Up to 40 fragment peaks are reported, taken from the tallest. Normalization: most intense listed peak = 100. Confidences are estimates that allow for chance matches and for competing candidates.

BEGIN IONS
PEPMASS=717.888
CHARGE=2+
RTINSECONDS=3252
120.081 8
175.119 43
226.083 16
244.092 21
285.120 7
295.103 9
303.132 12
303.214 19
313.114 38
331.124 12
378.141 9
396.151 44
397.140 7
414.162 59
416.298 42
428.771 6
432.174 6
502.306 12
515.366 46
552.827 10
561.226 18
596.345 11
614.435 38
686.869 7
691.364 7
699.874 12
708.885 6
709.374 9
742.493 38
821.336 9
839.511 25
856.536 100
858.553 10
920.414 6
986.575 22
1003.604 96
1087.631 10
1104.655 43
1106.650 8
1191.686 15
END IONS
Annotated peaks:
| m/z | ion |
|---|---|
| 175.119 | y1 +R |
| 303.214 | y2 +K |
| 416.298 | y3 +L |
| 515.366 | y4 +V |
| 614.435 | y5 +V |
| 742.493 | y6 +Q |
| 856.536 | y7 +N |
| 428.771 | y7(2+) |
| 1003.604 | y8 +F |
| 502.306 | y8(2+) |
| 1104.655 | y9 +T |
| 552.827 | y9(2+) |
| 1191.686 | y10 +S |
| 596.345 | y10(2+) |
| 244.092 | b2 +(fo)-TN |
| 331.124 | b3 +S |
| 432.174 | b4 +T |
| 821.336 | b7 +FNQ |
| 920.414 | b8 +V |
| 839.511 | y7-17 |
| 986.575 | y8-17 |
| 1087.631 | y9-17 |
| 226.083 | b2-18 |
| 313.114 | b3-18 |
| 414.162 | b4-18 |
| 561.226 | b5-18 |
| 303.132 | a3 |
| 708.885 | parent-18(2+) |
| 709.374 | parent-17(2+) |
| 120.081 | imm. F |
Likeliest peptide: (fo)-TNSTFNQVVLKR
Reliability: strong
PTMs: formylation on the N-terminus; Backbone bonds with an ion: 10 of 11; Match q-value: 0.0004; From protein: Large ribosomal subunit protein eL18 (Rpl18, P35980); Residues: 39-50; Precursor neutral mass: 1433.761 Da; Residues whose order the peaks leave open: T1-N2

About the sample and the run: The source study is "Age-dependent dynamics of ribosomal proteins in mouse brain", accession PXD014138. Species of origin: Mus musculus. The sample: strain: CD-1 IGS. Protease for the digest: trypsin. These spectra were measured on Orbitrap Fusion.